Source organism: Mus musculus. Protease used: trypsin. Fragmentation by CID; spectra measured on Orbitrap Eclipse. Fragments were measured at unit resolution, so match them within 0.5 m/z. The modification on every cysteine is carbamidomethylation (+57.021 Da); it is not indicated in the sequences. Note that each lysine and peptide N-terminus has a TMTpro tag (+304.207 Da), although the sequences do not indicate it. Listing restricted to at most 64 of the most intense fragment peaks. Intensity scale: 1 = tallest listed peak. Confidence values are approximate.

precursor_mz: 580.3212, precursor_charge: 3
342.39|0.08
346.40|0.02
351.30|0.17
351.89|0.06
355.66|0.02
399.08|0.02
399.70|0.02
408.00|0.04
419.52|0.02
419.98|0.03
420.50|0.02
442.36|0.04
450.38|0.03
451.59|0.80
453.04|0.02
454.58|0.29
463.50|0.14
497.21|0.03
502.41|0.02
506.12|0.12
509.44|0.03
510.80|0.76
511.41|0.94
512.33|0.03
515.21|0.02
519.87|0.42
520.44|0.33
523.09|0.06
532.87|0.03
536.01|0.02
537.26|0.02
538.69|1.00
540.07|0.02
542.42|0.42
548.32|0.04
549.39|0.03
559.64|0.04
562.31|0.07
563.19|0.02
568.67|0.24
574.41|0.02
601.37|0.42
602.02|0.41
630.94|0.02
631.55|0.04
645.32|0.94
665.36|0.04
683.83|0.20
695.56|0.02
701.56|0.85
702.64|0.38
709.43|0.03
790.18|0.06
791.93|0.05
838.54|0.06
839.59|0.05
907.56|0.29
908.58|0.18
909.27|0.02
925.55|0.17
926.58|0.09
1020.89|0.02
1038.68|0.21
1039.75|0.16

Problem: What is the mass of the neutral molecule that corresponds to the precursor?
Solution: Result 1737.942 Da; calc: (m/z − 1.00728) × 3.

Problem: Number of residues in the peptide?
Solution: Residues: 9.

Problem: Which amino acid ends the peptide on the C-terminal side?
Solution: Lysine [K].

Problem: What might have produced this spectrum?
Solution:
#1 QEFESIYSK [99%]

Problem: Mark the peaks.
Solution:
y3 701.56
y3^2+ 351.30
y4^2+ 408.00
y5^2+ 451.59
b2 562.31
b3 709.43
b4 838.54
b4^2+ 419.98
b5 925.55
b5^2+ 463.50
b6 1038.68
b6^2+ 519.87
b7^2+ 601.37
b8^2+ 645.32
b5-H2O 907.56
b5-H2O^2+ 454.58
b6-H2O^2+ 510.80
b2 isotope 563.19
y3 isotope 702.64
b5-H2O isotope 908.58
b5 isotope 926.58
b6 isotope 1039.75

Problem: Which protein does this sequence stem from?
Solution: Recoverin (Rcvrn, P34057), residues 47 to 55.

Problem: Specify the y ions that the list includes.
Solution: y3, y4 and y5.

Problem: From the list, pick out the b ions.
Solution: b2, b3, b4, b5, b6, b7 and b8.